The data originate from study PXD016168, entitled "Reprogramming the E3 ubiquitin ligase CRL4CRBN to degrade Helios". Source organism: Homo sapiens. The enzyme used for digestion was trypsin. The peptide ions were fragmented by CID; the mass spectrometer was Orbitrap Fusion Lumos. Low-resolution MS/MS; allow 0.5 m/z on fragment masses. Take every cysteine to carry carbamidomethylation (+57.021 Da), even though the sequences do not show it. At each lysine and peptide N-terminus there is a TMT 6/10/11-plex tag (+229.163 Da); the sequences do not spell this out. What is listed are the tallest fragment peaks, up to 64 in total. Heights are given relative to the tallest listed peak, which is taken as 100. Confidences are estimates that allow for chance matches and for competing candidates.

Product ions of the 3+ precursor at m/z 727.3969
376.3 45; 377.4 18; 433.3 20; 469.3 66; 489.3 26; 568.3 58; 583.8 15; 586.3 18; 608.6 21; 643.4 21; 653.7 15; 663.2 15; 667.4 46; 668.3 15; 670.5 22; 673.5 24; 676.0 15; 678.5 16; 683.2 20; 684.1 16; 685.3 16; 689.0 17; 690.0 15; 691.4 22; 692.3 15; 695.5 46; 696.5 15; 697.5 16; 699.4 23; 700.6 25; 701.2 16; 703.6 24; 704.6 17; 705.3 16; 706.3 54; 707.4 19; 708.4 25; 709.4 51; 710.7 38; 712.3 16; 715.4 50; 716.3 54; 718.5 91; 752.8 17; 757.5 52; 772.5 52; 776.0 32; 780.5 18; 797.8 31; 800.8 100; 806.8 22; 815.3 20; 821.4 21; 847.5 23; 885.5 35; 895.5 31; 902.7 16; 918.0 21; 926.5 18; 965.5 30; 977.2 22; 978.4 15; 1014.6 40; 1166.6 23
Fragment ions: y7 = 685.3, y12 = 1166.6, y12++ = 583.8, y14++ = 705.3, b4 = 673.5, b5 = 772.5, b6 = 885.5, b7 = 1014.6, b14++ = 847.5, b16++ = 926.5, y8-H2O = 780.5, y6 or b3 = 586.3, y16++ or b13++ = 797.8
Ranking:
#1 DQLSVLEN(-17.03)GVDIVVGTPGR: long shot
Neutral mass: 2179.169 Da